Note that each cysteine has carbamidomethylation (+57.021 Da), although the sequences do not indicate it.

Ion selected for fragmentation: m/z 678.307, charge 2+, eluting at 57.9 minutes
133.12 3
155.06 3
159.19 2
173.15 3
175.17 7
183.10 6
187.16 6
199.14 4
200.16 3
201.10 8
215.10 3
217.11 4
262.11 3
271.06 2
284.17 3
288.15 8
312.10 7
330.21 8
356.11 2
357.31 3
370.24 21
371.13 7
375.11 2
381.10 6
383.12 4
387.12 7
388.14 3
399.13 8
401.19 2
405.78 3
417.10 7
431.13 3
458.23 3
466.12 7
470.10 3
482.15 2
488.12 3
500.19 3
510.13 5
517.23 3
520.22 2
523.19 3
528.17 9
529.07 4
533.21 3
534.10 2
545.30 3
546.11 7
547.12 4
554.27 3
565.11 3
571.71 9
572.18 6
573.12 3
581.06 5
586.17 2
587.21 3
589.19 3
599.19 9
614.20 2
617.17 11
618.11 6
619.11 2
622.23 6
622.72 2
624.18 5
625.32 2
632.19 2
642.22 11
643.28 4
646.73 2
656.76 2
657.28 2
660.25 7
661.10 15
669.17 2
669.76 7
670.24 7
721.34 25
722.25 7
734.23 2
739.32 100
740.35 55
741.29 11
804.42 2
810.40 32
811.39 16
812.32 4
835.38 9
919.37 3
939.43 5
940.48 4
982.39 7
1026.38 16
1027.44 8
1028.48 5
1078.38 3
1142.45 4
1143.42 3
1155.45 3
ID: EAQ[+0.9840]SEAPPSAPDR (confident, 99%)
Modified residues: deamidation on Q3 | Elemental formula: C55H86N16O24 | Monoisotopic mass: 1354.6001 Da | Explained intensity: 56% | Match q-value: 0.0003 | Precursor neutral mass: 1354.599 Da | Residues the ladder does not order: E1-A2, P11-D12
Assignments: 175.17 is y1, 387.12 is y3, 458.23 is y4, 545.30 is y5, 642.22 is y6, 739.32 is y7, 810.40 is y8, 939.43 is y9, 1026.38 is y10, 1155.45 is y11, 201.10 is b2, 330.21 is b3, 417.10 is b4, 546.11 is b5, 617.17 is b6, 721.34 is y7-H2O, 183.10 is b2-H2O, 312.10 is b3-H2O, 399.13 is b4-H2O, 599.19 is b6-H2O, 173.15 is a2, 370.24 is y7(2+) or y3-NH3, 528.17 is b5-H2O or y5-NH3, 388.14 is y3 13C, 643.28 is y6 13C, 740.35 is y7 13C, 1027.44 is y10 13C

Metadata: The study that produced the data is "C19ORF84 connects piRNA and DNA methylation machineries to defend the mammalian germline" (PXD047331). This one is from Mus musculus. For digestion, trypsin was used. The measurements used Orbitrap Fusion Lumos as the mass spectrometer and HCD for fragmentation. Expect fragment mass errors of up to 0.5 m/z.